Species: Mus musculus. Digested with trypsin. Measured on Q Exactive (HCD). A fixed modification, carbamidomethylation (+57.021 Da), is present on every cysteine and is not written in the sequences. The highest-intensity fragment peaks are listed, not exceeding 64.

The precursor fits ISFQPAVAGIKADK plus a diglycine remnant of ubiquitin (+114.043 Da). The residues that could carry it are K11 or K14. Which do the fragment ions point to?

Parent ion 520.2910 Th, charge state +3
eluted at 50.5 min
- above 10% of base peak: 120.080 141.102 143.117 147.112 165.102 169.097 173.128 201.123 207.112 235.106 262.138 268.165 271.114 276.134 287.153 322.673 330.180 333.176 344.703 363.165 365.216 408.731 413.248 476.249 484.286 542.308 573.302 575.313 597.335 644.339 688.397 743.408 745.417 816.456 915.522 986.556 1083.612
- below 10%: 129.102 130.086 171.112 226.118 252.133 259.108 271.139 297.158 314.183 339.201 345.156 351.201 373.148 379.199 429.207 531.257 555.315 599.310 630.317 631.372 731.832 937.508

The site is K11: ISFQPAVAGIK[+114.0429]ADK. y1 at 147.112, y2 at 262.138 and y3 at 333.176 can be matched with the modification on K11, but not with it on K14.

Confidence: confident
Peak identities: y1 +K at 147.112, y2 +D at 262.138, y3 +A at 333.176, y4 +K[+114.0429] at 575.313, y5 +I at 688.397, y5++ at 344.703, y6 +G at 745.417, y7 +A at 816.456, y7++ at 408.731, y8 +V at 915.522, y9 +A at 986.556, y10 +P at 1083.612, y10++ at 542.308, b2 +IS at 201.123, b4 +FQ at 476.249, b5 +P at 573.302, b6 +A at 644.339, b7 +V at 743.408, y1-H2O at 129.102, y1-NH3 at 130.086, y11-H2O++ at 597.335, b3-H2O at 330.180, a2 at 173.128, int(PA-CO) at 141.102, int(AV-CO) at 143.117, int(PA) at 169.097, int(AV) at 171.112, int(SF-CO) at 207.112, int(QP) at 226.118, int(SF) at 235.106, int(PAV) at 268.165, int(FQ) at 276.134, int(QPA) at 297.158, int(K[+114.0429]A) at 314.183, int(PAVA) at 339.201, int(SFQ-H2O) at 345.156, int(SFQ) at 363.165, int(GIK[+114.0429]) at 413.248, int(K[+114.0429]AD) at 429.207, int(AGIK[+114.0429]) at 484.286, imm. F at 120.080